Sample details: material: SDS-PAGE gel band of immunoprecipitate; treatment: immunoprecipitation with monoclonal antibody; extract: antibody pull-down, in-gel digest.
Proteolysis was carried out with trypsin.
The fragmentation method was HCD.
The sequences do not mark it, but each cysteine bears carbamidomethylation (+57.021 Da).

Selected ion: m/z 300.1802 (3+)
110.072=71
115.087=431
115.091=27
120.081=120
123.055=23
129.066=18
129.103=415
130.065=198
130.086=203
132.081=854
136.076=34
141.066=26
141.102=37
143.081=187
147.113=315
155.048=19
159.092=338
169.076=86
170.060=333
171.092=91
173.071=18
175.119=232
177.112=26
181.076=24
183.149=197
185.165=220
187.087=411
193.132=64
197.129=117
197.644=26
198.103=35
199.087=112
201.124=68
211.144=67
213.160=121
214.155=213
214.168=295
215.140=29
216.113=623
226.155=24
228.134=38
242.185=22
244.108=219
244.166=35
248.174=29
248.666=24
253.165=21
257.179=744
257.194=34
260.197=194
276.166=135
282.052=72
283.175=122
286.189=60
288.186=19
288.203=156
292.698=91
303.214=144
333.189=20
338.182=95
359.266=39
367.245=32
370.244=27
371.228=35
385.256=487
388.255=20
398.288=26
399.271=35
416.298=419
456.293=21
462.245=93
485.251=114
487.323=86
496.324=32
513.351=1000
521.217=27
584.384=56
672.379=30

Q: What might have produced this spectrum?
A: {"GWAAPIRK": "firm, 99%"}

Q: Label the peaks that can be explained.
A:
* 129.10 = y1-H2O
* 130.09 = y1-NH3
* 147.11 = y1
* 159.09 = Imm-W
* 216.11 = a2
* 244.11 = b2
* 248.67 = y4-NH3++
* 257.18 = y4++
* 286.19 = y2-NH3
* 292.70 = y5++
* 303.21 = y2
* 367.25 = PIR internal
* 398.29 = y3-H2O
* 399.27 = y3-NH3
* 416.30 = y3
* 496.32 = y4-NH3
* 513.35 = y4
* 584.38 = y5

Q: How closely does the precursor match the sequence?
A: Error in ppm: +0.3 (calculated m/z 300.1801).

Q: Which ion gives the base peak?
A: The signal at m/z 513.351 is annotated y4: the last 4 residues (PIRK), charge 1+.